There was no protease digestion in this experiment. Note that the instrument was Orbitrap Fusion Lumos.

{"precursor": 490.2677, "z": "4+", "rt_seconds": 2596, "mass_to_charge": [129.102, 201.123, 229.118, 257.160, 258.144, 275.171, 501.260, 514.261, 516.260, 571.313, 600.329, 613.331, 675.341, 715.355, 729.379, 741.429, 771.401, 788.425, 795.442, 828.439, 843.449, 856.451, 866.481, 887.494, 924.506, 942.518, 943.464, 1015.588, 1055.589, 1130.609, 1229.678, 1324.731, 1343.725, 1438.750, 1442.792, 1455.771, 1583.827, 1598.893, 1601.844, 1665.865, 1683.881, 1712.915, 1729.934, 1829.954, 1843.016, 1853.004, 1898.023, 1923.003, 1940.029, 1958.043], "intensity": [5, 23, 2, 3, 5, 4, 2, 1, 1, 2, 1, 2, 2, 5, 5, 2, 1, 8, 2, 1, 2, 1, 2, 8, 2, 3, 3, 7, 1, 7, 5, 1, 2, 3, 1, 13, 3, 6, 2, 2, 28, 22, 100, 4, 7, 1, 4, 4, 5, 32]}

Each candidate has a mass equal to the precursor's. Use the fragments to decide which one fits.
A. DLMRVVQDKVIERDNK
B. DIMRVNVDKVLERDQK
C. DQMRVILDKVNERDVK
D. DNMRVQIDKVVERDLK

B.

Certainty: very strong, 99%
Annotated peaks:
* 275.171 = y(2)
* 675.341 = y(5)
* 788.425 = y(6)
* 887.494 = y(7)
* 1015.588 = y(8)
* 1130.609 = y(9)
* 1229.678 = y(10)
* 1343.725 = y(11)
* 1442.792 = y(12)
* 1598.893 = y(13)
* 1729.934 = y(14)
* 1843.016 = y(15)
* 229.118 = b(2)
* 516.260 = b(4)
* 828.439 = b(7)
* 943.464 = b(8)
* 1683.881 = b(14)
* 129.102 = y(1)-H2O
* 257.160 = y(2)-H2O
* 258.144 = y(2)-NH3
* 771.401 = y(6)-NH3
* 1712.915 = y(14)-NH3
* 1665.865 = b(14)-H2O
* 201.123 = a(2)
* 1958.043 = precursor
* 501.260 = internal MRVN
* 514.261 = internal LERD